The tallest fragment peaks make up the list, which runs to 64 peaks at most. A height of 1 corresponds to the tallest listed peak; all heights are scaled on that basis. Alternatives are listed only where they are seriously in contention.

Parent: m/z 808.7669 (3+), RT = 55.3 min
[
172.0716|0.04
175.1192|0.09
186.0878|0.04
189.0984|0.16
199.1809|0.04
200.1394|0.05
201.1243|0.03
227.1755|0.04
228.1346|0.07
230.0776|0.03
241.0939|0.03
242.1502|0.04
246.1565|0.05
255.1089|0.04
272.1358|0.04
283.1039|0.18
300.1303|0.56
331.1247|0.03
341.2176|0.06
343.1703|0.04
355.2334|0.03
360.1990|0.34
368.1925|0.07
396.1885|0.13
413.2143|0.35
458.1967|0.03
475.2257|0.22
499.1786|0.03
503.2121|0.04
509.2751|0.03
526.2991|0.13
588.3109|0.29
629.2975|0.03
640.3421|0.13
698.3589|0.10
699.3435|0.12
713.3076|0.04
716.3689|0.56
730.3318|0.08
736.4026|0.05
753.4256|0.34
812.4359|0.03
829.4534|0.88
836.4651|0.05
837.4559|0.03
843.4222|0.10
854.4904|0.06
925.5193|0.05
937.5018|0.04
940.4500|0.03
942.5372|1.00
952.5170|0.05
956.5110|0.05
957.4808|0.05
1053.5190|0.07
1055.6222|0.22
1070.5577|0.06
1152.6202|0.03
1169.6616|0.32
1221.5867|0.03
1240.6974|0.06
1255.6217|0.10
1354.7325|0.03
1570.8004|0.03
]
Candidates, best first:
  [Carbamidomethyl]-NQILNLTTDNANILLQIDNAR (prob. 80%)
Fragment ions: 942.5372: y8; 829.4534: y7; 300.1303: b2; 716.3689: y6; 413.2143: b3; 360.1990: y3; 753.4256: b6; 1169.6616: y10; 588.3109: y5; 475.2257: y4; 1055.6222: y9; 283.1039: b2-NH3; 640.3421: b5; 526.2991: b4; 396.1885: b3-NH3; 699.3435: y6-NH3; 1255.6217: b11; 698.3589: y6-H2O; 175.1192: y1; 228.1346: int. LN; 1053.5190: b9-NH3; 1070.5577: b9; 341.2176: int. ILN; 1240.6974: y11; 200.1394: int. LN-CO; 246.1565: y2; 925.5193: y8-NH3; 736.4026: b6-NH3; 836.4651: b7-H2O; 937.5018: b8-H2O; 199.1809: int. IL-CO; 242.1502: int. QI; 272.1358: a2; 227.1755: int. IL; 343.1703: y3-NH3; 172.0716: b1; 186.0878: int. NA; 355.2334: int. QIL; 509.2751: b4-NH3; 331.1247: int. TDN; 458.1967: y4-NH3; 230.0776: int. DN; 1354.7325: y12

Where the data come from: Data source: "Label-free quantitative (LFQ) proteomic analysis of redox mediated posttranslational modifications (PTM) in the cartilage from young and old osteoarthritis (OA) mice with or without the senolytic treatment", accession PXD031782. Sample organism: Mus musculus. The study asks whether intra-articular senolytic treatment (UBX0101, a p53/MDM2 interaction inhibitor) changes oxidative post-translational modifications (advanced glycation and lipoxidation end products) and protein abundance in knee joint cartilage of young and aged mice with surgically induced osteoarthritis. Young (10 week) and aged (19 month) male mice received anterior cruciate ligament transection and then vehicle or UBX0101 injections, and cartilage proteins were analysed by label-free proteomics. Experimental condition: strain: C57BL/6; material: knee joint cartilage; health: osteoarthritis (anterior cruciate ligament transection). Peptides were generated by digestion with trypsin. The mass spectrometer used for acquisition was Q Exactive HF.